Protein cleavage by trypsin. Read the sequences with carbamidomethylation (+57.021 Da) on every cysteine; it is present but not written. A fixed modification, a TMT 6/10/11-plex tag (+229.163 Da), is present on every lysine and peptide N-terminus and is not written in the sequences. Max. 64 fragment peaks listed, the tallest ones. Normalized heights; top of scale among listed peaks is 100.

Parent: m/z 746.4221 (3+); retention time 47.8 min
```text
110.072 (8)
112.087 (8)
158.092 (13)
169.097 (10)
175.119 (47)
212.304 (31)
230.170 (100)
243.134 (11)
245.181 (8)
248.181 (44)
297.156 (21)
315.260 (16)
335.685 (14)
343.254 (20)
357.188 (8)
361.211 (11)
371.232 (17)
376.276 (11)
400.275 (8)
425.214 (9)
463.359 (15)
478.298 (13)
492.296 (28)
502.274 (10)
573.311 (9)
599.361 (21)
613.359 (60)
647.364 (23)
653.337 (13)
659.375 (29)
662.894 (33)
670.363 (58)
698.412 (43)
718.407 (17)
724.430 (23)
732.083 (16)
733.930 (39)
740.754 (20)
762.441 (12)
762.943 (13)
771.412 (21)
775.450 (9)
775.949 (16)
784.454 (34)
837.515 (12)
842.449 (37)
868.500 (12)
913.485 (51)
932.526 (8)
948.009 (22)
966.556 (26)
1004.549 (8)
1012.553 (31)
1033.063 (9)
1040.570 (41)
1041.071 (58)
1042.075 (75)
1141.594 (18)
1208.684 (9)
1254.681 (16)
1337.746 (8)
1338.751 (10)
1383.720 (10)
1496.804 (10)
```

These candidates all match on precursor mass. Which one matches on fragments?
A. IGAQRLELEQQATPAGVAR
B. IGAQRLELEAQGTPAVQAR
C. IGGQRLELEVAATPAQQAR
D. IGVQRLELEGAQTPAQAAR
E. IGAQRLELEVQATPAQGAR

C, which is IGGQRLELEVAATPAQQAR. Series b and y, matched ions: 5 for A, 6 for B, 25 for C, 9 for D and 9 for E.

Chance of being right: 99%
Peak labels:
230.170,cleaved tag
613.359,b9(2+)
670.363,y6
913.485,y9
175.119,y1
698.412,b11(2+)
733.930,b12(2+)
842.449,y8
784.454,b13(2+)
662.894,b10(2+)
1012.553,y10
492.296,b7(2+)
966.556,b7-17
724.430,b5-17
948.009,y18(2+)
771.412,y7
297.156,internal PAQ
343.254,b1
740.754,precursor-17(3+)
1141.594,y11
371.232,b5(2+)
315.260,a1
775.949,b13-18(2+) 13C
1254.681,y12
335.685,y6(2+)
158.092,y1-17
653.337,y6-17
868.500,b15(2+)
837.515,b6-17
243.134,internal LE
1496.804,y14
502.274,y4
1383.720,y13
169.097,internal PA
775.450,b13-18(2+)
425.214,internal PAQQ
1208.684,b9-17
573.311,y5
400.275,b2
932.526,b16(2+)
357.188,y3-17
112.087,immonium R-17